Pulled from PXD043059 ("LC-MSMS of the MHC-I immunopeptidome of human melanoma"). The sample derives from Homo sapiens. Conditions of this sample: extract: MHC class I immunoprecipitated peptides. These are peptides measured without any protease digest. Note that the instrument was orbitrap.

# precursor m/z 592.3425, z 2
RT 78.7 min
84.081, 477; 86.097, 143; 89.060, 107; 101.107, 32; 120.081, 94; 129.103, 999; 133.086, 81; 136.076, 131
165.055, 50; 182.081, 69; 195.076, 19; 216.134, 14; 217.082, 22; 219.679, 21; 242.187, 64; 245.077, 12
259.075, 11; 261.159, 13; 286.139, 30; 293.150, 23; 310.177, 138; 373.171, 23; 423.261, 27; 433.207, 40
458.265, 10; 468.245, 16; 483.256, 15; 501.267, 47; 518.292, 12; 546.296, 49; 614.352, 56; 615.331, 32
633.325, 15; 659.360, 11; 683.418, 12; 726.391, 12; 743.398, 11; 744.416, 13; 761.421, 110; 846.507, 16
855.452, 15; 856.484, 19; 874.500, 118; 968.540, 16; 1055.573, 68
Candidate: KSIGDIFLKY
Certainty: high
PTMs: none
Theoretical neutral mass: 1182.6649 Da
Precursor mass error: +4.7 ppm
Matched intensity: 53%
Backbone bonds with an ion: 8 of 9
Species: Homo sapiens
Fragment ions: 182.081 (y1) | 310.177 (y2) | 423.261 (y3) | 683.418 (y5) | 855.452 (y7) | 968.540 (y8) | 1055.573 (y9) | 216.134 (b2) | 501.267 (b5) | 614.352 (b6) | 761.421 (b7) | 874.500 (b8) | 293.150 (y2-NH3) | 483.256 (b5-H2O) | 743.398 (b7-H2O) | 856.484 (b8-H2O) | 101.107 (a1) | 846.507 (a8) | 286.139 (IGD internal) | 373.171 (SIGD internal) | 433.207 (GDIF internal) | 84.081 (imm. K-NH3) | 86.097 (imm. L/I) | 120.081 (imm. F) | 136.076 (imm. Y)